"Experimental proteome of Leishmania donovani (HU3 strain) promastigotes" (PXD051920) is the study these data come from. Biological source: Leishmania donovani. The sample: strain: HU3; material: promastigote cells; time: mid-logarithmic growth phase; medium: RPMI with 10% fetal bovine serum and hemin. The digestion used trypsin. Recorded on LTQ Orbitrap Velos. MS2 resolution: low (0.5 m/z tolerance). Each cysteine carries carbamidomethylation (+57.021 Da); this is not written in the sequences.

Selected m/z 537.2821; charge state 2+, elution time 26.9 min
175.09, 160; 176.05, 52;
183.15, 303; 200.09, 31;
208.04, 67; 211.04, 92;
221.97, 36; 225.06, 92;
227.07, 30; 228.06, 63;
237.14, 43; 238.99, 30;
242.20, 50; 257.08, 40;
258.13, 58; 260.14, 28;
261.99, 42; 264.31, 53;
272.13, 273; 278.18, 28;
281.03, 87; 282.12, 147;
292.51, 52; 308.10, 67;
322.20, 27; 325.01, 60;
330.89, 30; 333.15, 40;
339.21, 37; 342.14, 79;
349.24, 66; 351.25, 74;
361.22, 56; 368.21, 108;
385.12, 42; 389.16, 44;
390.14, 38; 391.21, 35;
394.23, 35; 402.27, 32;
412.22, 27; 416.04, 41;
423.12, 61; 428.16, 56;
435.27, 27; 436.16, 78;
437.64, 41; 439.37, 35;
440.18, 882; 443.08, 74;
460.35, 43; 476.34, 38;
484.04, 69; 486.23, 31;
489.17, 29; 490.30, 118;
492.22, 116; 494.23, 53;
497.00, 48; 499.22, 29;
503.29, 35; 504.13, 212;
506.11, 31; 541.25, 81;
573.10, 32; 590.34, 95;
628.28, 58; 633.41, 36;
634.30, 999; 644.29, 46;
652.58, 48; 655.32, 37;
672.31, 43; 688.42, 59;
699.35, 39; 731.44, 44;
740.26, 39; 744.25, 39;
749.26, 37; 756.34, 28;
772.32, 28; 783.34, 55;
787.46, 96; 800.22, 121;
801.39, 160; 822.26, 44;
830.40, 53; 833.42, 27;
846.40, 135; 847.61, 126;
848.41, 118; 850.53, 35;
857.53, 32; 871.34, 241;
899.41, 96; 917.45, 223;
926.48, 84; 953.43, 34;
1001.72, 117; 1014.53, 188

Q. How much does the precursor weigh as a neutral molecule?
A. A neutral mass of 1072.550 Da follows from (m/z − 1.00728) × 2.

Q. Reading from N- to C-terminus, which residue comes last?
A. Arginine, written R.

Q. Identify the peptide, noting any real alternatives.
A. RAPDTMQVR
Probability: 0.99

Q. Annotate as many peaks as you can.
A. 175.09 -> y1, 402.27 -> y3, 634.30 -> y5, 749.26 -> y6, 846.40 -> y7, 917.45 -> y8, 228.06 -> b2, 440.18 -> b4, 541.25 -> b5, 672.31 -> b6, 800.22 -> b7, 899.41 -> b8, 211.04 -> b2-NH3, 308.10 -> b3-NH3, 423.12 -> b4-NH3, 655.32 -> b6-NH3, 783.34 -> b7-NH3, 200.09 -> a2

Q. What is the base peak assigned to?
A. The peak at m/z 634.30 comes from y5, that is, the last 5 residues (TMQVR), charge 1+.

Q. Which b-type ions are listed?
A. b2, b4, b5, b6, b7 and b8.

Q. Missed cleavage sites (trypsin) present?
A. Missed after R1; count 1.

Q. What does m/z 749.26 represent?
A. Peak m/z 749.26 -> y6: the last 6 residues (DTMQVR), charge 1+.